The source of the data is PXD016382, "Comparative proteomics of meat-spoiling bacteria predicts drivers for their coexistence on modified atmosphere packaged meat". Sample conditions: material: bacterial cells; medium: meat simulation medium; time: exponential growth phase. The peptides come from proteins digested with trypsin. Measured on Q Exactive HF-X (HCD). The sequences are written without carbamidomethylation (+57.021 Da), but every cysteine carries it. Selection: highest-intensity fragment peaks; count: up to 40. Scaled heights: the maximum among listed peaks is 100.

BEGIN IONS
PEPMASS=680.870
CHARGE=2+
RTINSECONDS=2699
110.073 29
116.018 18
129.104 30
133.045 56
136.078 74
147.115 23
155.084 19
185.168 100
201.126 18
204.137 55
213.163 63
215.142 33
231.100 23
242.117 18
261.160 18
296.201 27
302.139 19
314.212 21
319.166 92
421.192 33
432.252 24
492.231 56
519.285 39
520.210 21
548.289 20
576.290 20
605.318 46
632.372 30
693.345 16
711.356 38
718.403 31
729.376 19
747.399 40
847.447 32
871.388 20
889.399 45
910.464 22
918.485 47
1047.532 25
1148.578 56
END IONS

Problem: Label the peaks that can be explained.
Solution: y1-H2O 129.104, imm. C(cam) 133.045, y1 147.115, a2 185.168, b2 213.163, internal-LT 215.142, internal-TE 231.100, y2 261.160, b3-H2O 296.201, internal-TEA 302.139, b3 314.212, y3 421.192, y4 492.231, y5 605.318, y6 718.403, y7 847.447, y8 918.485, y9 1047.532, y10 1148.578

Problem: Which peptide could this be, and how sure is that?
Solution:
#1 VLTEAEILACNK [very strong, 99%]

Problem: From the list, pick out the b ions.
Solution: b2 and b3.